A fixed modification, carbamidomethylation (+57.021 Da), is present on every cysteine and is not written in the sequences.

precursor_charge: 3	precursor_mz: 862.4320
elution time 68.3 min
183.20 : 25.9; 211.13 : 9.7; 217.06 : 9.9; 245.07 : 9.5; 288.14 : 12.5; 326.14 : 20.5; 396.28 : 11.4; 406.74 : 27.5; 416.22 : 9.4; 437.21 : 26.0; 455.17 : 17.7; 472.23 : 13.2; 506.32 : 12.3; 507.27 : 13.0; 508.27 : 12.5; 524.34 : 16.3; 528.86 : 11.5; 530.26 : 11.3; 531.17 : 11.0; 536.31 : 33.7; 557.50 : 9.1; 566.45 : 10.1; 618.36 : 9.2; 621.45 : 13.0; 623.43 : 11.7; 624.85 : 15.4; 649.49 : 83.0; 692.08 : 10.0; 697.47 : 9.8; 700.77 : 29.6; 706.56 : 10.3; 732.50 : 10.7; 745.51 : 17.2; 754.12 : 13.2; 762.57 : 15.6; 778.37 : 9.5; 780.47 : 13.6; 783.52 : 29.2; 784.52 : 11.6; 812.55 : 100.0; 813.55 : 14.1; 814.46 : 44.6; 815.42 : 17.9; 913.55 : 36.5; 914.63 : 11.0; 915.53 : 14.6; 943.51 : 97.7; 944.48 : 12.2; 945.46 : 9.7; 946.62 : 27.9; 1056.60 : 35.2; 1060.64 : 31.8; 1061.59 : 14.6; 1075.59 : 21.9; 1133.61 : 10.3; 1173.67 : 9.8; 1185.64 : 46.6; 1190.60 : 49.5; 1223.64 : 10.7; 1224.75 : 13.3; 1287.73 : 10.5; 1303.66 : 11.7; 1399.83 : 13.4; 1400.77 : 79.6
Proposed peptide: HGLEVIYMIEPIDEYCVQQLK(+8) (confidence 0.99)
Molecular formula: C110[13C]6H181N25[15N]2O35S2; Theoretical neutral mass: 2584.2797 Da; Precursor mass error: -2.1 ppm; Intensity explained: 61%; Bonds covered: 16 of 20; Organism: Homo sapiens; Measured neutral mass: 2584.274 Da; Order not fixed by the main ion series: G2-E4, Q19-K21
Peak labels:
396.28 → y3
406.74 → b7 2+
437.21 → b4
472.23 → b8 2+
506.32 → y4-H2O
524.34 → y4
528.86 → b9 2+
536.31 → b5
621.45 → a6
623.43 → y5
649.49 → b6
692.08 → y11-H2O 2+
700.77 → y11 2+
783.52 → y6
812.55 → b7
813.55 → b7 M+1
915.53 → a8
943.51 → b8
944.48 → b8 M+1
946.62 → y7
1056.60 → b9
1075.59 → y8
1185.64 → b10
1190.60 → y9
1224.75 → y20 2+
1303.66 → y10
1400.77 → y11

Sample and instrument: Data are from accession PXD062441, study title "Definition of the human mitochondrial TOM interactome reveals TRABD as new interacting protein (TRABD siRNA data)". The sample under study is from Homo sapiens. Sample details: strain: HEK293 Flp-In T-REx; material: whole cell lysate; medium: SILAC DMEM high glucose with 10% dialyzed FBS; time: 72 h after siRNA transfection; silac mix: TRABD siRNA versus non-targeting siRNA. The proteins underwent trypsin digestion. These are HCD spectra acquired on Orbitrap Ascend. The fragment scans are low resolution (about ±0.5 m/z).